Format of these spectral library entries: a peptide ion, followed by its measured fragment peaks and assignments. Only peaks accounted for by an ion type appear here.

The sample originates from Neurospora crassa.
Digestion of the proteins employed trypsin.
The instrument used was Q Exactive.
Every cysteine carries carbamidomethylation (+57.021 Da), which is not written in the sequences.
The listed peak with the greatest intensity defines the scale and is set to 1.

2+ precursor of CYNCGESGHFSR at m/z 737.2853
110.072; 0.038 <immonium H>
120.080; 0.021 <immonium F>
133.043; 0.262 <a1>
136.076; 0.128 <immonium Y>
175.119; 0.138 <y1>
262.150; 0.177 <y2>
275.081; 0.043 <internal-NC>
278.116; 0.022 <internal-YN>
282.119; 0.026 <internal-SGH>
285.134; 0.022 <internal-HF>
296.107; 1.000 <a2>
324.101; 0.144 <b2>
409.218; 0.192 <y3>
421.118; 0.035 <b3-NH3>
429.191; 0.020 <internal-SGHF>
438.143; 0.146 <b3>
510.198; 0.018 <y9-NH3²⁺>
529.251; 0.019 <y4-NH3>
546.277; 0.109 <y4>
603.301; 0.196 <y5>
672.318; 0.030 <y6-H2O>
673.297; 0.034 <y6-NH3>
690.332; 0.375 <y6>
728.768; 0.023 <prec-NH3²⁺>
819.375; 0.080 <y7>
876.393; 0.384 <y8>
1036.431; 0.262 <y9>
1133.429; 0.111 <y10-NH3>
1150.471; 0.323 <y10>
Assignment confidence: very strong, 99%

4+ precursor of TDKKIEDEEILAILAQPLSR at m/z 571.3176
101.072; 0.247 <immonium Q>
102.056; 0.104 <immonium E>
158.093; 0.089 <y1-NH3>
175.119; 0.250 <y1>
217.082; 0.086 <b2>
236.647; 0.142 <y4²⁺>
245.127; 0.109 <y2-NH3>
262.150; 0.103 <y2>
375.237; 0.097 <y3>
455.264; 0.127 <b4-H2O>
472.289; 1.000 <y4>
544.759; 0.152 <b9²⁺>
583.322; 0.157 <y5-NH3>
600.349; 0.254 <y5>
601.295; 0.264 <b10²⁺>
654.362; 0.093 <y6-NH3>
657.844; 0.166 <b11²⁺>
671.387; 0.470 <y6>
693.361; 0.226 <b12²⁺>
715.403; 0.101 <b6>
784.470; 0.179 <y7>
Assignment confidence: very strong, 99%